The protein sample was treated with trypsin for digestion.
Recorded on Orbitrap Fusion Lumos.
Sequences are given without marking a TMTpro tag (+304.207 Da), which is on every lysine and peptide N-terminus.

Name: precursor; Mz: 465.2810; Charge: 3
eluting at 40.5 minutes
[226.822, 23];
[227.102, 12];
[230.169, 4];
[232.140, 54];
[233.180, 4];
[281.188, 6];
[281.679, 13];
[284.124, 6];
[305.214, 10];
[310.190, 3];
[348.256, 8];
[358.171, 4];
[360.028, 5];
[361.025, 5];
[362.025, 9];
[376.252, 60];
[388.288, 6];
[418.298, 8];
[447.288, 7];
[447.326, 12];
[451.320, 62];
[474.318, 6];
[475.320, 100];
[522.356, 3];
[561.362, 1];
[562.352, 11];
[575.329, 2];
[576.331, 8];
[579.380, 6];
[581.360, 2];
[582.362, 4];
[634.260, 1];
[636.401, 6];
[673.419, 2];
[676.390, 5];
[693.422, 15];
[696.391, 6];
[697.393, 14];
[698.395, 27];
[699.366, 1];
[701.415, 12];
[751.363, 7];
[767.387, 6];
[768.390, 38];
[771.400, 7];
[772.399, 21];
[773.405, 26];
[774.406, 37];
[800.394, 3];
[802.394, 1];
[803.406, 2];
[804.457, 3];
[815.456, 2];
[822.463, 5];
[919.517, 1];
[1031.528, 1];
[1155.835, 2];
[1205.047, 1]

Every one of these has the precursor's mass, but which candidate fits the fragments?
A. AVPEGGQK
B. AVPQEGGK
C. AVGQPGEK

Result: A, AVPEGGQK. Matched b and y ion counts: 10 for A, 5 for B and 4 for C.

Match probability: 0.99
Annotation:
m/z 227.102: internal PE
m/z 281.679: y2-NH3++
m/z 284.124: internal PEG
m/z 305.214: tag ion
m/z 310.190: y3-NH3++
m/z 348.256: a1+
m/z 376.252: b1+
m/z 447.326: a2+
m/z 451.320: y1+
m/z 475.320: b2+
m/z 562.352: y2-NH3+
m/z 579.380: y2+
m/z 636.401: y3+
m/z 673.419: a4+
m/z 676.390: y4-NH3+
m/z 693.422: y4+
m/z 701.415: b4+
m/z 804.457: y5-H2O+
m/z 815.456: b6+
m/z 822.463: y5+
m/z 919.517: y6+